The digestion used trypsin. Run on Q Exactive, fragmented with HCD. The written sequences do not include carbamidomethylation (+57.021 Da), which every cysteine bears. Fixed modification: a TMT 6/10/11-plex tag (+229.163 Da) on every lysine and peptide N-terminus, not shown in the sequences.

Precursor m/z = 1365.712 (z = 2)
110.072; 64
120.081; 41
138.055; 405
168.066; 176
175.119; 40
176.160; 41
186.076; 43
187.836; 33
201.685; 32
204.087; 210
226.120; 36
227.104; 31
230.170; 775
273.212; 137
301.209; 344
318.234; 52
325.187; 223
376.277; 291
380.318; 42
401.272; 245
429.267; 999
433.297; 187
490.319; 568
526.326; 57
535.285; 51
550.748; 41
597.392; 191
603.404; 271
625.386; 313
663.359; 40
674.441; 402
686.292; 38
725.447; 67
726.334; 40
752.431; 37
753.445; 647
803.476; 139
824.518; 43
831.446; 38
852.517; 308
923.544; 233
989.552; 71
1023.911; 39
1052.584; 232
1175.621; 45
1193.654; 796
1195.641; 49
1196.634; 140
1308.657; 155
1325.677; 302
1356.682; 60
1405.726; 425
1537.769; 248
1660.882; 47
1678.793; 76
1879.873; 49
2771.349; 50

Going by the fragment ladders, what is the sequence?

The precursor at m/z 1365.712, charge 2+, has a neutral mass of 2729.409 Da.

y ladder as read from the C-terminus, with water plus a proton (19.018) as the base:
y1 376.277: +357.259 = K(+229.16)
y2 433.297: +57.020 = G
y3 490.319: +57.022 = G
y4 603.404: +113.085 = L/I
y5 674.441: +71.037 = A
y6 803.476: +129.035 = E
y7 989.552: +186.076 = W
y9 1193.654: +204.102 = a gap (could be F + G, in either order)
y11 1405.726: +212.072 = a gap (could be D + P, in either order)
From the last y ion to the whole peptide (MH+): 1324.69 = an unread stretch

Reading the b ions from the N-terminus, with a proton (1.007) as the start:
b1 301.209: +300.202 = A with the terminal +229.16
b2 429.267: +128.058 = Q
b3 526.326: +97.059 = P
b4 625.386: +99.060 = V
b5 753.445: +128.059 = Q
b6 852.517: +99.072 = V
b7 923.544: +71.027 = A
b8 1052.584: +129.040 = E
b10 1196.634: +144.050 = a gap (could be G + S, in either order)
b11 1325.677: +129.043 = E
b13 1537.769: +212.092 = a gap (could be D + P, in either order)

Putting the steps together: AQPVQVAE[144.050 Da]E[212.092 Da][204.102 Da]WEALGGK. This is not a full sequence. Any L could be I.

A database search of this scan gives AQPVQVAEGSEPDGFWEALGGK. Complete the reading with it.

144.050 = GS (calculated 144.053)
212.092 = PD (calculated 212.080)
204.102 = GF (calculated 204.090)
Peptide mass: 2729.407 Da (calculated).

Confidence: 99%
Fragment matches:
376.277  y1
433.297  y2
490.319  y3
603.404  y4
674.441  y5
803.476  y6
989.552  y7
1193.654  y9
1308.657  y10
1405.726  y11
301.209  b1
429.267  b2
526.326  b3
625.386  b4
753.445  b5
852.517  b6
923.544  b7
1052.584  b8
1196.634  b10
1325.677  b11
1537.769  b13
1175.621  y9-H2O
273.212  a1
401.272  a2
597.392  a4
725.447  a5
824.518  a6
1356.682  precursor-H2O(2+)
226.120  int(QP)
227.104  int(EP)
325.187  int(QPV)
120.081  immonium F
230.170  whole tag